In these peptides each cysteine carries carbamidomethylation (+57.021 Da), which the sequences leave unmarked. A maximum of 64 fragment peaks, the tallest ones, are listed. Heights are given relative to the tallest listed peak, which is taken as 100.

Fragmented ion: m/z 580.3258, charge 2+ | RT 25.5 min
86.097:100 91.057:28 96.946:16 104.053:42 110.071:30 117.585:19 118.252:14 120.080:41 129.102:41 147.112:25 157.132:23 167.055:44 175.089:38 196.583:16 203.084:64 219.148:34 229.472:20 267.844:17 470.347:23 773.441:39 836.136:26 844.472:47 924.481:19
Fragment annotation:
L/I immonium	86.097
M immonium	104.053
y1-H2O	129.102
y1	147.112
a2	175.089
b2	203.084
y7	773.441
y8	844.472
ID: MAIAANIAEKK
ID confidence: 0.90
Modifications: none | Elemental formula: C50H90N14O15S | Monoisotopic mass: 1158.6431 Da | Intensity explained: 52% | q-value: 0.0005 | Species: Nitrospira moscoviensis

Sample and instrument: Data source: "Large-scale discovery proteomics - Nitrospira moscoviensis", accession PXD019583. Biological source: Nitrospira moscoviensis. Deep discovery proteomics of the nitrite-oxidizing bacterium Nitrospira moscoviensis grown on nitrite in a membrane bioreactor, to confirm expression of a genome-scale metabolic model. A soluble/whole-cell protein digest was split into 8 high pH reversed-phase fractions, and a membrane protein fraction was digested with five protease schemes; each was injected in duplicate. Sample conditions: run type: fraction series; strain: M-1; genome: NZ_CP011801.1; material: cells; medium: NOB mineral salts medium with nitrite; setting: membrane bioreactor, steady state; extract: soluble protein fraction, high pH reversed-phase fractionated; fraction: high pH fraction 4. Peptides were produced with trypsin as the protease. Source instrument: Q Exactive.